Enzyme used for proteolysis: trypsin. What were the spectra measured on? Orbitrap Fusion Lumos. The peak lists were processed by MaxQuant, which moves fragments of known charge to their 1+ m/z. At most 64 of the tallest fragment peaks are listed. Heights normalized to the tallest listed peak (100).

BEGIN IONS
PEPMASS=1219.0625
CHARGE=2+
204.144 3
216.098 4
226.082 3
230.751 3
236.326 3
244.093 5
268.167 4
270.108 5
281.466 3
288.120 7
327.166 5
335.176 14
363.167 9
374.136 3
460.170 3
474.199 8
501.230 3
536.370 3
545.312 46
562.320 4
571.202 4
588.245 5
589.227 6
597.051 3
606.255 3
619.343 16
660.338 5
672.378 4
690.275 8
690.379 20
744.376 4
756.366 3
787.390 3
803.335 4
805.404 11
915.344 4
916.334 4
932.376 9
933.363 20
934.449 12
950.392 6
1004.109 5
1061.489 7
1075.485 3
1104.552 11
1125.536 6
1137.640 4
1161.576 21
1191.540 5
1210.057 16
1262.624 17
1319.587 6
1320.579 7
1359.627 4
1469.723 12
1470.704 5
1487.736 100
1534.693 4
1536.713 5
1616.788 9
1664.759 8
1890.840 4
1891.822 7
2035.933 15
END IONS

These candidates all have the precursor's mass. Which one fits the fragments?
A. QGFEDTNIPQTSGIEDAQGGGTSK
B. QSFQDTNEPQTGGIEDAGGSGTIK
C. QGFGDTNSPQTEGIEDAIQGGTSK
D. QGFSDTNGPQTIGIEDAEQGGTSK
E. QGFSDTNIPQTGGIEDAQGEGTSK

Answer: B

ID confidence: very strong
Ions assigned: 562.320 (y6) | 619.343 (y7) | 690.379 (y8) | 805.404 (y9) | 934.449 (y10) | 1104.552 (y12) | 1161.576 (y13) | 1262.624 (y14) | 1487.736 (y16) | 744.376 (y16²⁺) | 1616.788 (y17) | 216.098 (b2) | 363.167 (b3) | 606.255 (b5) | 950.392 (b8) | 787.390 (y9-H2O) | 1469.723 (y16-H2O) | 1470.704 (y16-NH3) | 474.199 (b4-NH3) | 588.245 (b5-H2O) | 589.227 (b5-NH3) | 690.275 (b6-NH3) | 803.335 (b7-H2O) | 932.376 (b8-H2O) | 933.363 (b8-NH3) | 335.176 (a3) | 1210.057 (precursor-H2O²⁺) | 244.093 (QD internal) | 327.166 (PQT internal) | 460.170 (DTNE internal)